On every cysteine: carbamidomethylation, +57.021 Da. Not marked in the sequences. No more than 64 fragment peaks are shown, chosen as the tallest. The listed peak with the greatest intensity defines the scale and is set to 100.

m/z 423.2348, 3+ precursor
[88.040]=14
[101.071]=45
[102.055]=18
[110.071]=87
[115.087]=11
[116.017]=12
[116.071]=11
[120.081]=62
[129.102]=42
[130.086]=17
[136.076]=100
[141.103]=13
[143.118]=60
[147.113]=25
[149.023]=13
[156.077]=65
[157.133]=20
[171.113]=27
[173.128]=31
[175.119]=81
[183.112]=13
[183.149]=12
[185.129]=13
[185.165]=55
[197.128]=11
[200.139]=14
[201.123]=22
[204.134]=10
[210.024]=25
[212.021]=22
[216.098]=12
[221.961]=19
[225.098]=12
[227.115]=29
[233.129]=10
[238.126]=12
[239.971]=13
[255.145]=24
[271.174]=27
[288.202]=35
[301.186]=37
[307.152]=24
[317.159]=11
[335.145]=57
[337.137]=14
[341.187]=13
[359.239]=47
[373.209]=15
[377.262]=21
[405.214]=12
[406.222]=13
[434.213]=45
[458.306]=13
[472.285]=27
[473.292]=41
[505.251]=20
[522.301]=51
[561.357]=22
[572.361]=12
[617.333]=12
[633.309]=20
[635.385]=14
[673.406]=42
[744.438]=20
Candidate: (+26.02)-GGGHVAQIYAIR [85%]
Fragment annotation: {"Imm-Q": 101.071, "Imm-H": 110.071, "Imm-Y": 136.076, "y1": 175.119, "y2-NH3": 271.174, "y2": 288.202, "a4": 307.152, "b7(2+)": 317.159, "b4": 335.145, "y3": 359.239, "internal-QIY": 405.214, "a5": 406.222, "b5": 434.213, "b6": 505.251, "y4": 522.301, "b7": 633.309, "y5": 635.385}

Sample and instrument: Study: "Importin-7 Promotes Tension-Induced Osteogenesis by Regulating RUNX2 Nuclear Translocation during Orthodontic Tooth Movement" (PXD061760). Sample: Rattus norvegicus. The sample: material: bone marrow mesenchymal stem cells (lysate); pull-down: anti-IPO7 antibody; extract: immunoprecipitate. The protease here was trypsin. The mass spectrometer was Q Exactive. Where isotope peaks gave a fragment's charge, it was converted to its singly charged m/z.